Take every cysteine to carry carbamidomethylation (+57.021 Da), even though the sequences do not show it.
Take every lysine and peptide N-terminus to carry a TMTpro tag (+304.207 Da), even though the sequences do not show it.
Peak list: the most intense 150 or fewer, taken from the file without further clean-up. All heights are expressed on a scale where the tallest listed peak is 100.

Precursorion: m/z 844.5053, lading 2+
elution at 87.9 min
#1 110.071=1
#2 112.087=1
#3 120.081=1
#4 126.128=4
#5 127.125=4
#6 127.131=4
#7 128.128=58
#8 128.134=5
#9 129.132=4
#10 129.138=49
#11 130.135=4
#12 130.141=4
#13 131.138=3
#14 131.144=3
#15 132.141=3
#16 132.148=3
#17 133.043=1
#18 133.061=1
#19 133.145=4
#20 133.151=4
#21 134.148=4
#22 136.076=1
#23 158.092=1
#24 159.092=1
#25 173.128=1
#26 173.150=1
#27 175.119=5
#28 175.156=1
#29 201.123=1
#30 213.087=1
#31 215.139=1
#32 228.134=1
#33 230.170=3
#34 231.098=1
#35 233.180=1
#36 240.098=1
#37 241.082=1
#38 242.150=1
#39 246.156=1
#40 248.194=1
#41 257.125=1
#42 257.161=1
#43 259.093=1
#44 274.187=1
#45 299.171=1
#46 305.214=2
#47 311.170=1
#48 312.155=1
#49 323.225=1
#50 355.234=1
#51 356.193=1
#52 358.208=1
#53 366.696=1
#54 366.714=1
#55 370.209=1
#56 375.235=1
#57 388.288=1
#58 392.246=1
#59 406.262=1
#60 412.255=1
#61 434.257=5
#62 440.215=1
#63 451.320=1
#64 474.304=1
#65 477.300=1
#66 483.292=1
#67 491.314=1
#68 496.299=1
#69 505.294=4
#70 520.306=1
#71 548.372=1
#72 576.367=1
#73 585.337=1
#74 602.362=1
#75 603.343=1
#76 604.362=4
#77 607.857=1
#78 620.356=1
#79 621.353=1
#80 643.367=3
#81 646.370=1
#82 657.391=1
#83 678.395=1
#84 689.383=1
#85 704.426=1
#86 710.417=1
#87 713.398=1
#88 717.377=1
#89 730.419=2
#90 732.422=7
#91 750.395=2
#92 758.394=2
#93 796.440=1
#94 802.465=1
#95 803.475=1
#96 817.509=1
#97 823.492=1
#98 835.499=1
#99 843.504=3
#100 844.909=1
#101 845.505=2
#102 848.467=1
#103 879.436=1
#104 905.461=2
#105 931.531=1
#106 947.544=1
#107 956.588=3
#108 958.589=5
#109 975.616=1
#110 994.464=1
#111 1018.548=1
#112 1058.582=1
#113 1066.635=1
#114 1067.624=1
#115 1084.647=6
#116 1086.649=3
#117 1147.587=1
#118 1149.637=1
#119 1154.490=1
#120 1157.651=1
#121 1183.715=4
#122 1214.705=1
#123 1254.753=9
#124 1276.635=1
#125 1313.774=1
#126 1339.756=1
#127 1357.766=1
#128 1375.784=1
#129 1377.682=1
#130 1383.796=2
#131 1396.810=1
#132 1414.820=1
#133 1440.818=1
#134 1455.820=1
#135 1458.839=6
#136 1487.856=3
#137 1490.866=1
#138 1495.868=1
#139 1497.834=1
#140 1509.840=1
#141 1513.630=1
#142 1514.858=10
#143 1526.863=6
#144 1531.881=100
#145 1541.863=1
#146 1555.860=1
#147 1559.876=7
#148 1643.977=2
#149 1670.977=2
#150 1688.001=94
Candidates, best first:
- Q[Deamidated]AVQILQQVTVR 99%
Calculated mass: 1686.9953 Da
Precursor error: +0.4 ppm
Matched intensity: 63%
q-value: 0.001
Neutral mass: 1686.996 Da
Matched peaks:
y1	175.119
y2	274.187
y3	375.235
y4	474.304
y5	602.362
y6	730.419
y8	956.588
y9	1084.647
y10	1183.715
y11	1254.753
b1	434.257
b2	505.294
b3	604.362
b4	732.422
b6	958.589
b7	1086.649
b8	1214.705
b9	1313.774
b10	1414.820
y1-NH3	158.092
y2-NH3	257.161
y3-NH3	358.208
y5-NH3	585.337
y6-NH3	713.398
y9-H2O	1066.635
y9-NH3	1067.624
b10-H2O	1396.810
b11-H2O	1495.868
a1	406.262
a2	477.300
a3	576.367
a4	704.426
precursor-H2O²⁺	835.499
precursor	1688.001
imm(R-NH3)	112.087
tag ion	305.214
reporter	126.128
reporter	127.125
reporter	127.131
reporter	128.128
reporter	128.134
reporter	129.132
reporter	129.138
reporter	130.135
reporter	130.141
reporter	131.138
reporter	131.144
reporter	132.141
reporter	132.148
reporter	133.145
reporter	133.151
reporter	134.148

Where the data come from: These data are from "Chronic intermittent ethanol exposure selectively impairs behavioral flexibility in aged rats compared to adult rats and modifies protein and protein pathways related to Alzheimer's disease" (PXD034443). The sample derives from Rattus norvegicus. Conditions of this sample: material: hippocampus; time: young adult (8 weeks old at start); tmt mix: ethanol gavage and water gavage rats; fraction: 9. Protease: trypsin. The instrument was Q Exactive HF.